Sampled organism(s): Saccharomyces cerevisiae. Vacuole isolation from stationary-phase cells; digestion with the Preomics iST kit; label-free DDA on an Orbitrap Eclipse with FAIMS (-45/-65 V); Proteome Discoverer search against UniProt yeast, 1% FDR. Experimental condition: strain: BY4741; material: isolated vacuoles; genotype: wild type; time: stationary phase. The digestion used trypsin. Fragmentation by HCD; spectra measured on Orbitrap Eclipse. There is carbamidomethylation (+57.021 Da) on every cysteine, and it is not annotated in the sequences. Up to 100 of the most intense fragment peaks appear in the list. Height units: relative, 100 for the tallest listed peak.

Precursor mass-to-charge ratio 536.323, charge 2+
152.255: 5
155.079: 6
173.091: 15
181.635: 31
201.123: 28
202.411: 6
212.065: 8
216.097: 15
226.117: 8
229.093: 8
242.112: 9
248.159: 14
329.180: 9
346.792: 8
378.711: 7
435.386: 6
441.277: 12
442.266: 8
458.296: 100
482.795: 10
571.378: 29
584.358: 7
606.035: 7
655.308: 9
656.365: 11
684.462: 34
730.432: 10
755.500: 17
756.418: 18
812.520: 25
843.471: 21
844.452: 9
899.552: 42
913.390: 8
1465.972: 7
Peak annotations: 248.159 [y2+], 458.296 [y4+], 571.378 [y5+], 684.462 [y6+], 755.500 [y7+], 812.520 [y8+], 899.552 [y9+], 173.091 [b2+], 155.079 [b2-H2O+], 242.112 [b3-H2O+], 216.097 [int(SGA)], 329.180 [int(SGAL)]
Putative peptide: ATSGALIPLTK
Assignment confidence: 99%
Could also be: none close
Mods: none; Calculated mass: 1070.6336 Da; Matched intensity: 55%; Backbone bonds with an ion: 7 of 10; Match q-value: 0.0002; Taxon: Saccharomyces cerevisiae; Neutral mass: 1070.631 Da; Cleavage: one end was not made by the enzyme; Order not shown by the fragments: A1-T2, P8-L9, T10-K11